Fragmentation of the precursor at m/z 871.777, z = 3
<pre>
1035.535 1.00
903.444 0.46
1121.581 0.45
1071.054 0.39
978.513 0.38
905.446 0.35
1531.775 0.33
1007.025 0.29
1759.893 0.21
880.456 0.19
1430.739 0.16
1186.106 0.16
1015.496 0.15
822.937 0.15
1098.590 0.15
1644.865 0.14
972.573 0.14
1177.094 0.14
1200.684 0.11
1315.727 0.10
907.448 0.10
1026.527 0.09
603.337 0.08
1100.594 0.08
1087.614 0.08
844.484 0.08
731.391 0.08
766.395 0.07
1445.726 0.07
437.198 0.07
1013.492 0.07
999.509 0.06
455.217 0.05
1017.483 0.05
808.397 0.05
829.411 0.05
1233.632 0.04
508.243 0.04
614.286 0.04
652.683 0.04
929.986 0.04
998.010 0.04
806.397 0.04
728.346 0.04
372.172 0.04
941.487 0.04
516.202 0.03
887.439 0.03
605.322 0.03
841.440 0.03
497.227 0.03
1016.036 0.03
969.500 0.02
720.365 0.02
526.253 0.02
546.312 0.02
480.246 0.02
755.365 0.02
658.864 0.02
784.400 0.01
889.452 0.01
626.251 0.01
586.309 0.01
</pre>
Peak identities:
* 546.312 = y3 +K(+57.02)WR
* 603.337 = y4 +G
* 731.391 = y5 +Q
* 844.484 = y6 +L
* 972.573 = y7 +K
* 1087.614 = y8 +D
* 1200.684 = y9 +L
* 1315.727 = y10 +D
* 1430.739 = y11 +D
* 1531.775 = y12 +T
* 766.395 = y12++
* 1644.865 = y13 +L
* 822.937 = y13++
* 1759.893 = y14 +D
* 880.456 = y14++
* 929.986 = y15++ +V
* 978.513 = y16++ +P
* 1007.025 = y17++ +G
* 1035.535 = y18++ +G
* 1071.054 = y19++ +A
* 1121.581 = y20++ +T
* 1186.106 = y21++ +E
* 372.172 = b3 +ELE
* 755.365 = b8
* 586.309 = y4-NH3
* 969.500 = y16-H2O++
* 998.010 = y17-H2O++
* 1026.527 = y18-H2O++
* 1177.094 = y21-H2O++
* 1233.632 = y22-H2O++
* 455.217 = b4-H2O
* 526.253 = b5-H2O
Top hit: ELETAGGPVDLTDDLDKLQGK(+57.02)WR
Confidence: 70%
Next best: anything else, probability 30%
Observed mass: 2612.309 Da

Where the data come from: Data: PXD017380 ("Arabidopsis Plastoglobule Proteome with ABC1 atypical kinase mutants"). The specimen is from Arabidopsis thaliana. Experimental condition: strain: Col-0; time: 2.5 weeks growth; medium: soil, 16 hour photoperiod. Digestion enzyme: trypsin. The mass spectrometer used for acquisition was Q Exactive.